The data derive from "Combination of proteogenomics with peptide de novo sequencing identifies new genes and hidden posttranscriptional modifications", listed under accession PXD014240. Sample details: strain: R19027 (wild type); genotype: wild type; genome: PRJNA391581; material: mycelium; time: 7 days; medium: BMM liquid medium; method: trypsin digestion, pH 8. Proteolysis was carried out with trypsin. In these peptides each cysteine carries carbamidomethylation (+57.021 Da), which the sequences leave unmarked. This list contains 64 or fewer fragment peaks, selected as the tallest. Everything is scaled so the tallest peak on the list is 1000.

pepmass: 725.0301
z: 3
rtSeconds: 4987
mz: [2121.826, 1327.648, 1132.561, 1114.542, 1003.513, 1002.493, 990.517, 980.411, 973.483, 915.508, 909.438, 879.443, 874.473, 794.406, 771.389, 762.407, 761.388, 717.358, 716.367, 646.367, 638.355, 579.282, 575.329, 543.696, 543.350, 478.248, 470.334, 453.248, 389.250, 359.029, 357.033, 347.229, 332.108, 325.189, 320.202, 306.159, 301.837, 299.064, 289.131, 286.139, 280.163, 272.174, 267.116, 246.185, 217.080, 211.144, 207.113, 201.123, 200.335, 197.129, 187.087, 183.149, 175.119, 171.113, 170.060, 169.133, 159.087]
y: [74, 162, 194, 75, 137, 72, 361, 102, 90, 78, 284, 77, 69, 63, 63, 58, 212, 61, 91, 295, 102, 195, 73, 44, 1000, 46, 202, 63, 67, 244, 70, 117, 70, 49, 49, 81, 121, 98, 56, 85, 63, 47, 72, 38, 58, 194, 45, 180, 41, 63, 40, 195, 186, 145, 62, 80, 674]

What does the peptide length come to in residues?
18 residues in total.

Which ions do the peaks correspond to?
175.119 is y_1 +R; 389.250 is y_3 +TI; 575.329 is y_4 +W; 646.367 is y_5 +A; 761.388 is y_6 +D; 874.473 is y_7 +I; 1003.513 is y_8 +E; 1132.561 is y_9 +E; 171.113 is b_2 +VA; 1114.542 is y_9-H2O

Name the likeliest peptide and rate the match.
VAWFETLGHEEIDAWTIR (99%)

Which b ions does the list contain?
b2.

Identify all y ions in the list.
y1, y3, y4, y5, y6, y7, y8 and y9.